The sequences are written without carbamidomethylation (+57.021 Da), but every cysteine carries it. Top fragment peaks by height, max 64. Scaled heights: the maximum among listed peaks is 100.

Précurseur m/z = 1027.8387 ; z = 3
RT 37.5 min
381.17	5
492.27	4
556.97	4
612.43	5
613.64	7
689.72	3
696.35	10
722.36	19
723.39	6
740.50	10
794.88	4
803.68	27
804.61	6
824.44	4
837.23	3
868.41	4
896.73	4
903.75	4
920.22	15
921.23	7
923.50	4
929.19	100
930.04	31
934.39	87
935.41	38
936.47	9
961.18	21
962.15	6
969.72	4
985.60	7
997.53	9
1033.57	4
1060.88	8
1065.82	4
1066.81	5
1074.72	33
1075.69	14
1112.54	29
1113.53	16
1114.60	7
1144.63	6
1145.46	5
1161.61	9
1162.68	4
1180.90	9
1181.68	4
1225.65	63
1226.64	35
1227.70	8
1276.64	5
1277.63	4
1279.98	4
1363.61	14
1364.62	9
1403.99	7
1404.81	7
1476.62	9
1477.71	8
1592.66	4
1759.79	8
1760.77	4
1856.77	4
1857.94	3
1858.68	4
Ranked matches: {"LGREGVQKEDIPPADLSDQVPDTESETR": 0.99}
Mods: none
Formula: C128H209N37O51
Calculated monoisotopic mass: 3080.4898 Da
Precursor error: +1.4 ppm
Explained intensity: 73%
Cleavages seen: 16 of 27
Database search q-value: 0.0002
Protein: Complement C3 (C3, P01024)
Position in protein: 952-979
Observed mass: 3080.494 Da
Peak assignments: y17^2 929.19 | y8 934.39 | b11 1225.65 | y8 iso1 935.41 | b11 iso1 1226.64 | b20^2 1074.72 | b10 1112.54 | b15^2 803.68 | b18^2 961.18 | y6 722.36 | b10 iso1 1113.53 | y12 1363.61 | b7 740.50 | y10 1161.61 | y13 1476.62 | b22^2 1180.90 | y12 iso1 1364.62 | b9 997.53 | y13 iso1 1477.71 | y16 1759.79 | y18^2 985.60 | b6 612.43 | y4 492.27 | b8 868.41 | y9 1033.57 | b17^2 903.75 | y17 1856.77 | b10^2 556.97 | y16 iso1 1760.77 | y17 iso1 1857.94 | y7 837.23

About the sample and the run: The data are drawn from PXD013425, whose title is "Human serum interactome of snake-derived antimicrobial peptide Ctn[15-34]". The sample analysed here came from Homo sapiens. Protease used: trypsin. The fragmentation method was CID, and the measurements were made on LTQ Orbitrap Velos. Fragment masses are of low resolution, good to about 0.5 m/z.